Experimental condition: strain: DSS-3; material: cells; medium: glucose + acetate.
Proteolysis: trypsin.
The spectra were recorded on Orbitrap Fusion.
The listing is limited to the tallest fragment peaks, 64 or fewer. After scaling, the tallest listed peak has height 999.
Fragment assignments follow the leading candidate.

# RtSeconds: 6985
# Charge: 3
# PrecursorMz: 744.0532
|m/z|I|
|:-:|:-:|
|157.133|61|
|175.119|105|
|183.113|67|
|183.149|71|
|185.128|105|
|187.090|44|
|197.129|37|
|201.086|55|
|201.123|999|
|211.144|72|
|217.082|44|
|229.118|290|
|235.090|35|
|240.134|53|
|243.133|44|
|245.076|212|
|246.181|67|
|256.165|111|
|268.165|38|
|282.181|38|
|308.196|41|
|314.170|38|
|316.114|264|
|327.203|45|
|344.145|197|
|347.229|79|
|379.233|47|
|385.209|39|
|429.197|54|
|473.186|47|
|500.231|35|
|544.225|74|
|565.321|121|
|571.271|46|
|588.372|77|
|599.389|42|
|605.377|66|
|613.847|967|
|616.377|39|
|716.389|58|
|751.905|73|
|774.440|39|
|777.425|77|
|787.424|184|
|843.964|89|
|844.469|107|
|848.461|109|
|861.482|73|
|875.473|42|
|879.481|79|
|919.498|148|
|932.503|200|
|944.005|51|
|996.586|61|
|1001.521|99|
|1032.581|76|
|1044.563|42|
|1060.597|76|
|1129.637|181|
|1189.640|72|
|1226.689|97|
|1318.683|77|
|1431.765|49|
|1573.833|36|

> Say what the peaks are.
246.181 is y2, 347.229 is y3, 588.372 is y5, 774.440 is y7, 932.503 is y9, 1060.597 is y10, 1189.640 is y11, 1318.683 is y12, 1431.765 is y13, 716.389 is y13++, 751.905 is y14++, 1573.833 is y15, 787.424 is y15++, 843.964 is y16++, 879.481 is y17++, 944.005 is y18++, 1001.521 is y19++, 229.118 is b2, 344.145 is b3, 473.186 is b4, 544.225 is b5, 201.123 is a2, 157.133 is internal AI-CO, 185.128 is internal AI, 201.086 is internal EA, 217.082 is internal DE-CO, 243.133 is internal LE, 245.076 is internal DE, 256.165 is internal AIA, 314.170 is internal EAI, 316.114 is internal DEA, 327.203 is internal AIAA, 385.209 is internal EAIA, 429.197 is internal LDEA, 844.469 is y16++ iso1

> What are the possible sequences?
DLDEAIAALEEKGTADQLTVK
Confidence: near certain, 99%

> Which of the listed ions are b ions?
b2, b3, b4 and b5.

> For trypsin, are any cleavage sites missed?
1, on the C-terminal side of K12.

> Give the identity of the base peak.
The identity of the m/z 201.123 peak is a2: the first 2 residues (DL), charge 1+, minus CO.